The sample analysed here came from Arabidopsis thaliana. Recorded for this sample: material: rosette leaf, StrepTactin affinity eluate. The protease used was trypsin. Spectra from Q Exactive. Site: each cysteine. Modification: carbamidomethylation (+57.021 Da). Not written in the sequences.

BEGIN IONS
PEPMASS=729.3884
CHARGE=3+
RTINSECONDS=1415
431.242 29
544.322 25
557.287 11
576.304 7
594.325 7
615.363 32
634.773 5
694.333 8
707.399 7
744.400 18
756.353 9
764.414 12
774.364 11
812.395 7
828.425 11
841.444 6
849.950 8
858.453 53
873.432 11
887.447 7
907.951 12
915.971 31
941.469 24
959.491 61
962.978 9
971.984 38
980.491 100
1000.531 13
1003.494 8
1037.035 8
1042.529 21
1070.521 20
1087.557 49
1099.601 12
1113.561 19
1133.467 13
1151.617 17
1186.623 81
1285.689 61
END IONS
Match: IIEDSTNKVVQTNEALGQAR (0.99)
Bonds covered: 14 of 19
Marked peaks:
m/z 980.49: y18++
m/z 1186.62: y11
m/z 959.49: y9
m/z 1285.69: y12
m/z 858.45: y8
m/z 1087.56: y10
m/z 971.98: y18-NH3++
m/z 615.36: y6
m/z 915.97: y17++
m/z 431.24: y4
m/z 544.32: y5
m/z 941.47: y9-H2O
m/z 1070.52: y10-NH3
m/z 744.40: y7
m/z 1000.53: b9
m/z 764.41: y14++
m/z 1099.60: b10
m/z 756.35: b7-NH3
m/z 1037.04: y19++
m/z 849.95: y16-NH3++
m/z 707.40: y13++